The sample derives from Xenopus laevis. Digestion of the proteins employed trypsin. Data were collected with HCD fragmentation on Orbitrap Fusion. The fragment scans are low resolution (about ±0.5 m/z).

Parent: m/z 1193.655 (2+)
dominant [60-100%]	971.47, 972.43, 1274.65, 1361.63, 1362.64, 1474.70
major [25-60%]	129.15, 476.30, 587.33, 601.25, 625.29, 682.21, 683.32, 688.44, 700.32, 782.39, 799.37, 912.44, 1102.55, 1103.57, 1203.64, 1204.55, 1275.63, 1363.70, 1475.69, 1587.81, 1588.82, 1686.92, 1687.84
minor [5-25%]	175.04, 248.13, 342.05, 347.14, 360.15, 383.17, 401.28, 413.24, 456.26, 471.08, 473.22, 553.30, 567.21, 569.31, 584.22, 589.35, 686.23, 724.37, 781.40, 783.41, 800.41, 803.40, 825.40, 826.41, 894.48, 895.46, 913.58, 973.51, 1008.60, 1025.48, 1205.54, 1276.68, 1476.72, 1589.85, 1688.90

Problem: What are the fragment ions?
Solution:
248.13 → y2 +TK
347.14 → y3 +V
476.30 → y4 +E
589.35 → y5 +L
688.44 → y6 +V
803.40 → y7 +D
971.47 → y9 +PA
1102.55 → y10 +M
1203.64 → y11 +T
1274.65 → y12 +A
1361.63 → y13 +S
1474.70 → y14 +L
1587.81 → y15 +L
1686.92 → y16 +V
473.22 → b5
601.25 → b6 +Q
700.32 → b7 +V
799.37 → b8 +V
912.44 → b9 +L
1025.48 → b10 +L
129.15 → y1-H2O
456.26 → b5-NH3
584.22 → b6-NH3
682.21 → b7-H2O
683.32 → b7-NH3
781.40 → b8-H2O
782.39 → b8-NH3
894.48 → b9-H2O
895.46 → b9-NH3
1008.60 → b10-NH3
783.41 → b8-NH3+i
913.58 → b9+i
972.43 → y9+i
1103.57 → y10+i
1204.55 → y11+i
1275.63 → y12+i
1362.64 → y13+i
1475.69 → y14+i
1588.82 → y15+i
1687.84 → y16+i

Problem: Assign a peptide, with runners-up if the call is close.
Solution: LSSNAQVVLLSATMPADVLEVTK, probability 90%

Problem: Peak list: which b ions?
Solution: b5, b6, b7, b8, b9 and b10.